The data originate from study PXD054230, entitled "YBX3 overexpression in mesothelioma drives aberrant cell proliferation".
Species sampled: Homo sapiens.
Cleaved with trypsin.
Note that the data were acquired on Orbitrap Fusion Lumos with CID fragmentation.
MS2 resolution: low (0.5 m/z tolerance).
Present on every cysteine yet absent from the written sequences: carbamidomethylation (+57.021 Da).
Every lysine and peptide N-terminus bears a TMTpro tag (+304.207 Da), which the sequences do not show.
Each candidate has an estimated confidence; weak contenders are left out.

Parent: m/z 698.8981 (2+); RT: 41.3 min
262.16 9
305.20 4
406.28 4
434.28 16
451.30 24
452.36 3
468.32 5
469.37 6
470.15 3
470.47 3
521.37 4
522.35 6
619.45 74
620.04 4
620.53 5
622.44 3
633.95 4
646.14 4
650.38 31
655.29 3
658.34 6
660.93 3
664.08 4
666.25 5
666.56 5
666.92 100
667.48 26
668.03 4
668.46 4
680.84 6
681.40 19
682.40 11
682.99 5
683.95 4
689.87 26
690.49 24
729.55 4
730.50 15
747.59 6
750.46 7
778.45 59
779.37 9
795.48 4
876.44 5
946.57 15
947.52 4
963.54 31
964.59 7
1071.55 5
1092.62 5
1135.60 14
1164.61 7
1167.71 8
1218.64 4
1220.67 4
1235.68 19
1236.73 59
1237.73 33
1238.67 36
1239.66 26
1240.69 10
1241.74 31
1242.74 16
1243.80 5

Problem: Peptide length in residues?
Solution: 7 residues in total.

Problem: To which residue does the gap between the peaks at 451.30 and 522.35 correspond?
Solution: Peak-to-peak difference 71.05; matches alanine (A), residue mass 71.04.

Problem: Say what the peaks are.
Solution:
| m/z | ion |
|---|---|
| 451.30 | y1 +K |
| 522.35 | y2 +A |
| 619.45 | y3 +P |
| 747.59 | y4 +Q |
| 963.54 | y6 +SE |
| 434.28 | b1 +E |
| 521.37 | b2 +S |
| 650.38 | b3 +E |
| 778.45 | b4 +Q |
| 730.50 | y4-NH3 |
| 406.28 | a1 |
| 622.44 | a3 |
| 750.46 | a4 |
| 946.57 | b6 or y6-NH3 |
| 689.87 | parent-H2O++ |
| 452.36 | y1 13C |
| 779.37 | b4 13C |
| 964.59 | y6 13C |

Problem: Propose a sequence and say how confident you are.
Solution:
#1 ESEQPAK	almost certain, 99%